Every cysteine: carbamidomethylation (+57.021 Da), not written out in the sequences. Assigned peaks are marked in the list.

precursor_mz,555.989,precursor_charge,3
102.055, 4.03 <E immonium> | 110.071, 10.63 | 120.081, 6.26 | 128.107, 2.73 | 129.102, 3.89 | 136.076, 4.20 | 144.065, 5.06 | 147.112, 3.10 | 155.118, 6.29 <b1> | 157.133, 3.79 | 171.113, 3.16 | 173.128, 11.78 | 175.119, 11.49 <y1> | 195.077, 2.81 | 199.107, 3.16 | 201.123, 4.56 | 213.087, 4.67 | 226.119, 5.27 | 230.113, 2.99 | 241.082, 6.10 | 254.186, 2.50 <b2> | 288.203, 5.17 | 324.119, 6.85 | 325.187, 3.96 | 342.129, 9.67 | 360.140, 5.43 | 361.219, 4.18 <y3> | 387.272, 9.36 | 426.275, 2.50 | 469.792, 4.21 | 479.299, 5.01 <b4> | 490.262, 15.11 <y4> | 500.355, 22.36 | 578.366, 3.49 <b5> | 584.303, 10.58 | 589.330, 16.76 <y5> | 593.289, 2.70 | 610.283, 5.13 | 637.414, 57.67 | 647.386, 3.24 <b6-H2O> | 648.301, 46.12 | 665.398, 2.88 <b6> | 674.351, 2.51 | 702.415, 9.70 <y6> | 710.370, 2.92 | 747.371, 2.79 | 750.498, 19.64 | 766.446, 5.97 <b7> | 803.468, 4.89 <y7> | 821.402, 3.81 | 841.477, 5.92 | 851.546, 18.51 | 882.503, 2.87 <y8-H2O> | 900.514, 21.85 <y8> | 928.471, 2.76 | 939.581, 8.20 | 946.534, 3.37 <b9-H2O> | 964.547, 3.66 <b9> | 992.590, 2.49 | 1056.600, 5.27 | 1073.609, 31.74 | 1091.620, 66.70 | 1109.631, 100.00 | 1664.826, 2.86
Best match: [+26.0157]-KVPQVSTPTLVEVSR
Conf.: more likely than not, 75%
Alternatives: other [less likely, 25%]

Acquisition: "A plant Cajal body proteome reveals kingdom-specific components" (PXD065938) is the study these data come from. In terms of species, the sample is from Nicotiana benthamiana. Sample details: material: leaf nuclear fractions and isolated Cajal bodies; extract: fluorescence-activated sorted nuclei and particles, crosslink reversed; method: label-free, Orbitrap Exploris 480, top20 HCD; pooled peak list. Cleaved with trypsin. Fragments with a clear isotope pattern were recalculated as singly charged ions.